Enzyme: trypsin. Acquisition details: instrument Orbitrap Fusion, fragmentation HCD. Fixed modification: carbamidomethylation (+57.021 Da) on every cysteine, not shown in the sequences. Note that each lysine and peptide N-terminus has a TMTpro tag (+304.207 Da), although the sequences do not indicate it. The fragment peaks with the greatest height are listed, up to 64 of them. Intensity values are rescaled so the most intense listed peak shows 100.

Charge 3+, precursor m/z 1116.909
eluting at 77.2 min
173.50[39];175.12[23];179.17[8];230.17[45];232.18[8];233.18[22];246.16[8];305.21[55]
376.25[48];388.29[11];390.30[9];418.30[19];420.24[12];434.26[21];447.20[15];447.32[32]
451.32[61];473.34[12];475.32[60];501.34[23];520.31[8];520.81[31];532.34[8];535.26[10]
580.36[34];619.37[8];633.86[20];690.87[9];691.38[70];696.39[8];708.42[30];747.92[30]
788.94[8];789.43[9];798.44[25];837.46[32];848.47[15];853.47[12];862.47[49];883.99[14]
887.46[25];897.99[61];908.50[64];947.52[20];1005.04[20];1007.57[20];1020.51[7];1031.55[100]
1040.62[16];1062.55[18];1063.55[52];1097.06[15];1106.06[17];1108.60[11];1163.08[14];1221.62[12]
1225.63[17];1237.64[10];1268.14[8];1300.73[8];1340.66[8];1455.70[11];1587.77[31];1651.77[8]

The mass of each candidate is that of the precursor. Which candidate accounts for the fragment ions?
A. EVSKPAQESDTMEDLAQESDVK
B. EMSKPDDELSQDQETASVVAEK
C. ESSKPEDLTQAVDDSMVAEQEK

C = ESSKPEDLTQAVDDSMVAEQEK. b and y ions with a match: 2 for A, 3 for B and 22 for C.

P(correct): 99%
Peak annotations: whole tag (305.21); b1 (434.26); y1 (451.32); b4²⁺ (520.81); y2 (580.36); b6²⁺ (633.86); b7²⁺ (691.38); y3 (708.42); b8²⁺ (747.92); b9-H2O²⁺ (789.43); b9²⁺ (798.44); y4 (837.46); b10-H2O²⁺ (853.47); b10²⁺ (862.47); b11²⁺ (897.99); y5 (908.50); b12²⁺ (947.52); b13²⁺ (1005.04); y6 (1007.57); b4 (1040.62); b14²⁺ (1062.55); b15-H2O²⁺ (1097.06); b15²⁺ (1106.06); b16-NH3²⁺ (1163.08); y8 (1225.63); y9 (1340.66); y10 (1455.70)